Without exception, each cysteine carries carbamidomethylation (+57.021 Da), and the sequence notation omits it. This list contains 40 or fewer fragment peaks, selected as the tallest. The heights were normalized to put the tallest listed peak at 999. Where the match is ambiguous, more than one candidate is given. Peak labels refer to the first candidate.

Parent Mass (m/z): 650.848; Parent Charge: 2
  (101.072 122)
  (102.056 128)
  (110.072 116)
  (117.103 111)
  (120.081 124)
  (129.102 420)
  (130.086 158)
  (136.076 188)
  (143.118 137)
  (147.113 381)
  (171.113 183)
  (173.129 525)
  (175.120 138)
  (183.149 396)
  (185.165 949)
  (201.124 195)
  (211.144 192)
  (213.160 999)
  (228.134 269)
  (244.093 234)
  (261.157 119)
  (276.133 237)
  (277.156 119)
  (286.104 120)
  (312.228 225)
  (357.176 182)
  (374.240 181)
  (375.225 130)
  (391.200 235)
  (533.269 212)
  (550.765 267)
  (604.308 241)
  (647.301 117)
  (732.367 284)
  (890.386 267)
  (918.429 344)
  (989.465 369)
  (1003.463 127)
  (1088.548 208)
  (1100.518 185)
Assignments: imm E = 102.056, y1-H2O = 129.102, y1-NH3 = 130.086, int VA-CO = 143.118, y1 = 147.113, int VA = 171.113, a2 = 185.165, b2 = 213.160, int VAG = 228.134, int GEG = 244.093, b3 = 312.228, int VAGE = 357.176, y5 = 533.269, y6 = 604.308, y8 = 732.367, y10 = 918.429, y11 = 989.465
Best match: VIVAGEGAAGNNTK
Confidence: almost certain, 99%
Next best: n/a
Elemental formula: C54H93N17O20
Theoretical neutral mass: 1299.6783 Da
Species: Caenorhabditis elegans
Peptide ends: one end was not made by the enzyme
Order not shown by the fragments: V1-I2, G5-E6, G7-A8, G10-T13

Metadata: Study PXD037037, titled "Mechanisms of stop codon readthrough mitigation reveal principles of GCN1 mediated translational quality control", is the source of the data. Species in the dataset: Caenorhabditis elegans and Homo sapiens. The peptides come from proteins digested with trypsin. Precursors were fragmented using HCD; instrument: Q Exactive HF.